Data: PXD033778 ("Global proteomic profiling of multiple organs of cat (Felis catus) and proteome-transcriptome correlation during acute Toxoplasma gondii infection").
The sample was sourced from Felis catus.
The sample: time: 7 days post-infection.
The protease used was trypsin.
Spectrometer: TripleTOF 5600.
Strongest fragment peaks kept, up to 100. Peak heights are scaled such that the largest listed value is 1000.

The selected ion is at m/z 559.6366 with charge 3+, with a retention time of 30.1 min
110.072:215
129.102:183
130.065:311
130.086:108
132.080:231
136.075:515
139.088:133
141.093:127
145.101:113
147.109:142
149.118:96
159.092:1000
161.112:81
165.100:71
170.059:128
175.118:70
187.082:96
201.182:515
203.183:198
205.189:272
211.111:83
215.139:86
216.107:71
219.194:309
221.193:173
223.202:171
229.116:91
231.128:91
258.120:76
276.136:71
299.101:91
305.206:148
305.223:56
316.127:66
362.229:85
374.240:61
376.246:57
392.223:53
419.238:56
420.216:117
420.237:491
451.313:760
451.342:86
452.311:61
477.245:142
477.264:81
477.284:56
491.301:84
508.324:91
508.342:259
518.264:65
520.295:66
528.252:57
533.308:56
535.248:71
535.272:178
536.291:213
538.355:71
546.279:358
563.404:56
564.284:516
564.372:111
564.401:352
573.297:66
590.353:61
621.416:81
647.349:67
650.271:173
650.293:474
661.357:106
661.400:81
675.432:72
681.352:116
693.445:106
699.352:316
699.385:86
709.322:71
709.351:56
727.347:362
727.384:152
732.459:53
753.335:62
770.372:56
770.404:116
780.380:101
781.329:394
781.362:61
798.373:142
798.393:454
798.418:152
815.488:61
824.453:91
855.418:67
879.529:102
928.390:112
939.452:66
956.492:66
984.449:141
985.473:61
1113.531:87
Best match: (itraq8)-DGSYAWEIK(itraq8)
Chance of being right: 90%
Also possible: nothing close
Modifications: an iTRAQ 8-plex tag on the N-terminus and an iTRAQ 8-plex tag on K9; Monoisotopic mass: 1675.9031 Da; Intensity explained: 36%; Cleavages seen: 8 of 8; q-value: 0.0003; Protein: LRP chaperone MESD (MESD, A0ABI7ZV12); Protein positions: 160-168; Observed mass: 1675.888 Da
Labelled peaks: immonium W 159.092, y1 451.313, b3 564.284, immonium Y 136.075, b1 420.237, b5 798.393, b4 727.347, b3-H2O 546.279, y2 564.401, a3 536.291, y3 693.445, y4 879.529, b5-H2O 780.380, b7 1113.531, b2 477.264, y3-H2O 675.432, b4-H2O 709.351